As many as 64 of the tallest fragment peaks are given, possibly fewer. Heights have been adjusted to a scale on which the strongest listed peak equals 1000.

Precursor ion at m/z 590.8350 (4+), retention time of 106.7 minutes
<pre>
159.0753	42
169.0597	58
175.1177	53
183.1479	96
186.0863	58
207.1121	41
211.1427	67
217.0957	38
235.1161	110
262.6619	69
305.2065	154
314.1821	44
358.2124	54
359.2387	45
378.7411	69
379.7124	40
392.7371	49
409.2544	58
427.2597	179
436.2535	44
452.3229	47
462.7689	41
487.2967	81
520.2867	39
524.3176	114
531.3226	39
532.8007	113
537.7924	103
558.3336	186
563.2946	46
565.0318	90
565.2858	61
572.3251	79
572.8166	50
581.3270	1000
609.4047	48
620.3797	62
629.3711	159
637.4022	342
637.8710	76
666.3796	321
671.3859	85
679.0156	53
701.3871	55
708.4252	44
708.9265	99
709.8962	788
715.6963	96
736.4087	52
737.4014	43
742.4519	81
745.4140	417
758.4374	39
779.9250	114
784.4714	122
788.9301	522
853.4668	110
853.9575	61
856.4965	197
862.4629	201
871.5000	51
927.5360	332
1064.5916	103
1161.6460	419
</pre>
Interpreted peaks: [(581.3270, "y11++"), (709.8962, "y14++"), (788.9301, "y16++"), (1161.6460, "y11"), (745.4140, "y15++"), (637.4022, "b6"), (927.5360, "y9"), (666.3796, "y13++"), (862.4629, "y17++"), (856.4965, "y8"), (558.3336, "y5"), (629.3711, "y6"), (784.4714, "b7"), (524.3176, "b5"), (779.9250, "y16-H2O++"), (532.8007, "y10++"), (235.1161, "PH internal"), (1064.5916, "y10"), (183.1479, "LP-CO internal"), (742.4519, "y7"), (487.2967, "y4"), (637.8710, "y12++"), (262.6619, "b5++"), (211.1427, "LP internal"), (620.3797, "b6-NH3"), (853.9575, "y17-NH3++"), (169.0597, "b2-NH3"), (409.2544, "b4-H2O"), (186.0863, "b2"), (701.3871, "y14-NH3++"), (358.2124, "PIF internal"), (175.1177, "y1"), (736.4087, "y15-H2O++"), (871.5000, "b8"), (572.8166, "y11-NH3++"), (392.7371, "b7++"), (609.4047, "a6"), (452.3229, "KLPI internal"), (359.2387, "y3"), (314.1821, "b3"), (436.2535, "b8++"), (159.0753, "SA internal"), (462.7689, "b9-H2O++")]
Rank 1: GQKLPIFSASGLPHANLAAQIAR (confident)
Mods: none
Formula: C106H174N32O29
Monoisotopic mass: 2359.3124 Da
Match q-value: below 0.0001
Residues the ladder does not order: G1-Q2, L4-P5, I21-A22

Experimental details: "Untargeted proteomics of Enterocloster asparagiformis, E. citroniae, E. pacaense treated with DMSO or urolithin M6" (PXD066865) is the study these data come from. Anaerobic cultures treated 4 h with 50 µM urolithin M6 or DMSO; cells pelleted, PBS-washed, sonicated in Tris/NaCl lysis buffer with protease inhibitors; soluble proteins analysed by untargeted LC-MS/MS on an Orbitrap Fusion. The peptides result from digestion with trypsin. MS/MS acquired on Orbitrap Fusion.